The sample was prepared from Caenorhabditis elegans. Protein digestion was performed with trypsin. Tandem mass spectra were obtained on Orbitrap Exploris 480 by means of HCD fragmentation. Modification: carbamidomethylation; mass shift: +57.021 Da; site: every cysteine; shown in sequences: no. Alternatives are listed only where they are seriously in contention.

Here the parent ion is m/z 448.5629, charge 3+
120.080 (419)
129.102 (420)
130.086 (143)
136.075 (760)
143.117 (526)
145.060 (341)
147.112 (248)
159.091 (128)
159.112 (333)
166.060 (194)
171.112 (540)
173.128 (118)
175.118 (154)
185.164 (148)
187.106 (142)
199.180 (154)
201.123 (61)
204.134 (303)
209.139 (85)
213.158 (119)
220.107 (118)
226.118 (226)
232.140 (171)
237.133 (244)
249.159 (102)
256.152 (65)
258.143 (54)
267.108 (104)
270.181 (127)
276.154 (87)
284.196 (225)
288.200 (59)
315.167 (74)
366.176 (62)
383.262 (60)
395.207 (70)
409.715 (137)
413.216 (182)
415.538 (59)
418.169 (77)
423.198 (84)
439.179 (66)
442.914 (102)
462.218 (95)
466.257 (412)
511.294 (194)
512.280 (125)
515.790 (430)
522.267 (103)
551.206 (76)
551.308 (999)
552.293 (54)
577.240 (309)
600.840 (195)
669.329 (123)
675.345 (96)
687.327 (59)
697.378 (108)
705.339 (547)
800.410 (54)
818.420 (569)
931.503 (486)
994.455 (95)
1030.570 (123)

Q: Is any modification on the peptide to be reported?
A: No modification to report.

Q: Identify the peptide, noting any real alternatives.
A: VHLGDFYVHEK, secure

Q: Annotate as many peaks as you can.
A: imm(F) at 120.080, y1-H2O at 129.102, y1-NH3 at 130.086, imm(Y) at 136.075, y1 at 147.112, a2 at 209.139, b2 at 237.133, y2-H2O at 258.143, y2 at 276.154, VHE internal at 366.176, y3-H2O at 395.207, y3 at 413.216, y10³⁺ at 415.538, HLGD internal at 423.198, y4 at 512.280, b5 at 522.267, b6 at 669.329, y5 at 675.345, y8 at 994.455